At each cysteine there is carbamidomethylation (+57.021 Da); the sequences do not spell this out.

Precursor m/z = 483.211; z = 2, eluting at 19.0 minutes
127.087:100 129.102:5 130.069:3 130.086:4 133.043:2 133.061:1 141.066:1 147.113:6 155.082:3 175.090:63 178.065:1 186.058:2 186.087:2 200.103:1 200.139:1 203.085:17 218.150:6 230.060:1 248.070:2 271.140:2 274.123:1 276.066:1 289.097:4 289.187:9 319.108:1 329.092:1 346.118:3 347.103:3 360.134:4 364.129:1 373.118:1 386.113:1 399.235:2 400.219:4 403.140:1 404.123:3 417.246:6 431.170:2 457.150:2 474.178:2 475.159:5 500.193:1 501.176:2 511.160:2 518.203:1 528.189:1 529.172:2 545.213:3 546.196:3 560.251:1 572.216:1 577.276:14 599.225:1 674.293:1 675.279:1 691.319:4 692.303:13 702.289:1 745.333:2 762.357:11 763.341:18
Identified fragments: 147.113 -> y1 +K; 218.150 -> y2 +A; 289.187 -> y3 +A; 417.246 -> y4 +Q; 577.276 -> y5 +C; 692.303 -> y6 +N[Deamidated]; 763.341 -> y7 +A; 203.085 -> b2 +AM; 274.123 -> b3 +A; 129.102 -> y1-H2O; 130.086 -> y1-NH3; 200.139 -> y2-H2O; 399.235 -> y4-H2O; 400.219 -> y4-NH3; 560.251 -> y5-NH3; 675.279 -> y6-NH3; 175.090 -> a2; 200.103 -> QA internal; 248.070 -> N[Deamidated]C-CO internal; 271.140 -> QAA internal; 276.066 -> N[Deamidated]C internal; 289.097 -> CQ internal; 347.103 -> AN[Deamidated]C internal; 360.134 -> CQA internal; 404.123 -> N[Deamidated]CQ internal; 431.170 -> CQAA internal; 475.159 -> AN[Deamidated]CQ internal; 133.043 -> immonium C(cam)
Leading candidate: AMAN[Deamidated]CQAAK
Match confidence: 99%
Other possibilities: none found
Elemental formula: C37H64N12O14S2 | Calculated mass: 964.4106 Da | Explained intensity: 55% | Backbone bonds with an ion: 7 of 8 | Source protein: Fructose-bisphosphate aldolase B (ALDOB, P05062) | Protein positions: 332-340 | Organism: Homo sapiens | Precursor neutral mass: 964.407 Da

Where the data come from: Species sampled: Homo sapiens. Recorded for this sample: clinical group: histologically normal; time: adult; material: liver; extract: basic reversed-phase peptide fractionation; method: basic reversed-phase fractionation, LTQ Orbitrap Elite; fraction: 11. Protein cleavage by trypsin. Fragmentation type: HCD.